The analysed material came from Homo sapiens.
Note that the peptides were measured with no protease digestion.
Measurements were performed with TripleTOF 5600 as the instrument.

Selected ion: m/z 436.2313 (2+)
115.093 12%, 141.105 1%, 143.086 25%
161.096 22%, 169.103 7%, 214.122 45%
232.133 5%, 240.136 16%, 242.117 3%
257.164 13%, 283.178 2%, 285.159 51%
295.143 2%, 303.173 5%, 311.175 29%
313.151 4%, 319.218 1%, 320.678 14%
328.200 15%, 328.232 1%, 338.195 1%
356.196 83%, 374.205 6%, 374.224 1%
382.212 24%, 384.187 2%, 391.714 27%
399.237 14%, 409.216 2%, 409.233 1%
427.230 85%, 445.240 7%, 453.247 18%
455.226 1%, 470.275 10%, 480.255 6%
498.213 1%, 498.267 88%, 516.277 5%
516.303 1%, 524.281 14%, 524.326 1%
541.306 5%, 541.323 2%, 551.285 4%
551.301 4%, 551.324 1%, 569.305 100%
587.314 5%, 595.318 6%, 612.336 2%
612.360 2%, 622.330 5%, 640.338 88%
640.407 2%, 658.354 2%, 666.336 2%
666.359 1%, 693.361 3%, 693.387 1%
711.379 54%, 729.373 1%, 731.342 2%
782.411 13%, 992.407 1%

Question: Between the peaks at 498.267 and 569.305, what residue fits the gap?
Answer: Observed difference: 71.038. Matching residue: alanine (A). Residue mass: 71.037.

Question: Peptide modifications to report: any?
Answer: The answer is no.

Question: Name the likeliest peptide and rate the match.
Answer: AAAAAAAAAAAA, highly likely, 95%

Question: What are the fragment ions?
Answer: 161.096 (y(2)), 232.133 (y(3)), 303.173 (y(4)), 374.205 (y(5)), 445.240 (y(6)), 516.277 (y(7)), 587.314 (y(8)), 658.354 (y(9)), 729.373 (y(10)), 143.086 (b(2)), 214.122 (b(3)), 285.159 (b(4)), 356.196 (b(5)), 427.230 (b(6)), 498.267 (b(7)), 569.305 (b(8)), 640.338 (b(9)), 711.379 (b(10)), 782.411 (b(11)), 338.195 (b(5)-H2O), 409.216 (b(6)-H2O), 480.255 (b(7)-H2O), 551.301 (b(8)-H2O), 622.330 (b(9)-H2O), 693.361 (b(10)-H2O), 257.164 (a(4)), 328.200 (a(5)), 399.237 (a(6)), 470.275 (a(7)), 541.306 (a(8))

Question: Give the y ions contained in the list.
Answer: y2, y3, y4, y5, y6, y7, y8, y9 and y10.